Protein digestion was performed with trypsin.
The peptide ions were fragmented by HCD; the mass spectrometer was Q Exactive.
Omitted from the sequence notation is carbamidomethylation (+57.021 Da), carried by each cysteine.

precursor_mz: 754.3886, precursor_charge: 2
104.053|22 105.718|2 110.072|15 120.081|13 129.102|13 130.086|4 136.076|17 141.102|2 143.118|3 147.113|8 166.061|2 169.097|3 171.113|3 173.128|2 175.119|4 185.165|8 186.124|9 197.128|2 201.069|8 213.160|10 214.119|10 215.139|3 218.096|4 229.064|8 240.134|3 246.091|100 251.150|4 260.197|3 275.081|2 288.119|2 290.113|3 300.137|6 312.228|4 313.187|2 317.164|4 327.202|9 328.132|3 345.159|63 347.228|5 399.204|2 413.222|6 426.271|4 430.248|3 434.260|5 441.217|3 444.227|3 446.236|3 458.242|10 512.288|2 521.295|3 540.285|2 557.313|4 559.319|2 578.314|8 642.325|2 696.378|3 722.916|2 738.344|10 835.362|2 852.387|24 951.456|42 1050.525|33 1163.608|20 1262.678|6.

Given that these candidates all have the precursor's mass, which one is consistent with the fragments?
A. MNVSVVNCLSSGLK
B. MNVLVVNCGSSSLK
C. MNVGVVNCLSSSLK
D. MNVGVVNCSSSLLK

B fits best.

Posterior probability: 0.99
Peaks accounted for:
104.053,imm(M)
129.102,y1-H2O
130.086,y1-NH3
147.113,y1
185.165,int VL-CO
186.124,int NV-CO
213.160,int VL
214.119,int NV
218.096,a2
229.064,b2-NH3
246.091,b2
260.197,y2
275.081,int NC
312.228,int VLV
313.187,int VVN
317.164,a3
327.202,int NVL
328.132,b3-NH3
345.159,b3
347.228,y3
426.271,int NVLV
430.248,a4
434.260,y4
441.217,b4-NH3
458.242,b4
521.295,y5
540.285,b5-NH3
557.313,b5
578.314,y6
738.344,y7
835.362,y8-NH3
852.387,y8
951.456,y9
1050.525,y10
1163.608,y11
1262.678,y12